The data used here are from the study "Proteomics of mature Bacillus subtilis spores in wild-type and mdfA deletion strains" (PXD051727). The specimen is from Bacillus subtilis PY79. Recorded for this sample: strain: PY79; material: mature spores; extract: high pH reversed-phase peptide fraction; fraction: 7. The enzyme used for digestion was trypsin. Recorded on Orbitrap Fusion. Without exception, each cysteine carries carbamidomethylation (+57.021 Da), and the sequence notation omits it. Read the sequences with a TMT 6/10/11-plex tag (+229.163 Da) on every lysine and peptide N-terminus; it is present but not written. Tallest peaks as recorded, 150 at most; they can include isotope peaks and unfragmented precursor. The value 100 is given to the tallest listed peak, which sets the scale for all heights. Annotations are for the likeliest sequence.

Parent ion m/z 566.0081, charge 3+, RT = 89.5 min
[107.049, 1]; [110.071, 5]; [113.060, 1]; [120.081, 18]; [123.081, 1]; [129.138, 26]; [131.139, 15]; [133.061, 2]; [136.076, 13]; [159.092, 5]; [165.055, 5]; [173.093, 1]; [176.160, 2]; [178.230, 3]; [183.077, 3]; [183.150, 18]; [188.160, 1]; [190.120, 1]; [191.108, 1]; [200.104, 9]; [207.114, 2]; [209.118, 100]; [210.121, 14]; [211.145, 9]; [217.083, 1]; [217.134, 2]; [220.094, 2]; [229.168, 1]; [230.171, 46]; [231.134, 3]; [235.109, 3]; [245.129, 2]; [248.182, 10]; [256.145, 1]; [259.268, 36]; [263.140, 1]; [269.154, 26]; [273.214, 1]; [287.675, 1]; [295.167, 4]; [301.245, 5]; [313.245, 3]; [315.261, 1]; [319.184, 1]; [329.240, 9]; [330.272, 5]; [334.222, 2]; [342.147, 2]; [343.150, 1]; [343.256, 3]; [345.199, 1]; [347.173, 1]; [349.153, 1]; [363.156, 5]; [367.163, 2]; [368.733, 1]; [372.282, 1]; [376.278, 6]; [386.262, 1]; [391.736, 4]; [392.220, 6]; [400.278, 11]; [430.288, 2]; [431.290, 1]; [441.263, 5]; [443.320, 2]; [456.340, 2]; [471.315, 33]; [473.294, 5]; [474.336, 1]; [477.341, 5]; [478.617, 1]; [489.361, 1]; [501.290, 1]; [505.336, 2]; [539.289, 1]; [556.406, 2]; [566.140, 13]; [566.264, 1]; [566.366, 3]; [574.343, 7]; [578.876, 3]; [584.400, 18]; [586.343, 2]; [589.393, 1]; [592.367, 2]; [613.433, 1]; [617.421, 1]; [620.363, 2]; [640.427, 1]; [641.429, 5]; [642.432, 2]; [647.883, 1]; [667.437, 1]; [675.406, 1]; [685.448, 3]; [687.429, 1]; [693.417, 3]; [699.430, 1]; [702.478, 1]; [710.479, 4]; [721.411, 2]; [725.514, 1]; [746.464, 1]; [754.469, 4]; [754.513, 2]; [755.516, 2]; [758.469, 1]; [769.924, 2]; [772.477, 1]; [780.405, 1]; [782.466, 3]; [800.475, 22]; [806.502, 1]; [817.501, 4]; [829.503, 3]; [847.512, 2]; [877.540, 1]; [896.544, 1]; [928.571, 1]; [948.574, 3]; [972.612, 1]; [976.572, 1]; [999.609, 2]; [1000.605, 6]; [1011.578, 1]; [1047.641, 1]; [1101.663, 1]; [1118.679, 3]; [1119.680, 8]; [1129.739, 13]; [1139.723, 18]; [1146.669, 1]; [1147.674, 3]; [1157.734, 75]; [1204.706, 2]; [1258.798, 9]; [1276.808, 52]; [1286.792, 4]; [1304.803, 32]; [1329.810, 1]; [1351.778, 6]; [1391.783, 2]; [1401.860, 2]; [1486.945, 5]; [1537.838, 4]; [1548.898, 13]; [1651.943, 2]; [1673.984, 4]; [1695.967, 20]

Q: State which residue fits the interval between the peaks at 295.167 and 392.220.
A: Difference 97.053, in line with proline (P) (residue mass 97.053).

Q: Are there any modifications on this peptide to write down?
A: Nope.

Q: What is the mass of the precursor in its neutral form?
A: Result 1695.002 Da; calc: (m/z − 1.00728) × 3.

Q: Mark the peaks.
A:
  120.081 immonium F
  129.138 reporter ion
  131.139 reporter ion
  136.076 immonium Y
  230.171 intact tag
  295.167 y2
  301.245 a1
  329.240 b1
  372.282 a2
  392.220 y3
  400.278 b2
  443.320 a3
  471.315 b3
  539.289 y4
  556.406 a4
  574.343 internal TDK
  584.400 b4
  620.363 internal DKF
  667.437 b5-H2O
  685.448 b5
  687.429 internal LTDK
  721.411 internal TDKF
  772.477 a6
  782.466 b6-H2O
  800.475 b6
  896.544 y5
  1011.578 y6
  1129.739 a7
  1139.723 b7-H2O
  1157.734 b7
  1276.808 a8
  1286.792 b8-H2O
  1304.803 b8
  1401.860 b9

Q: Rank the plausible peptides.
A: VAALTDKFPLY
Confidence: 0.99

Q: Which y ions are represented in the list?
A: y2, y3, y4, y5 and y6.

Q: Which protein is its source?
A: Serine hydroxymethyltransferase (glyA, P39148), residues 400 to 410.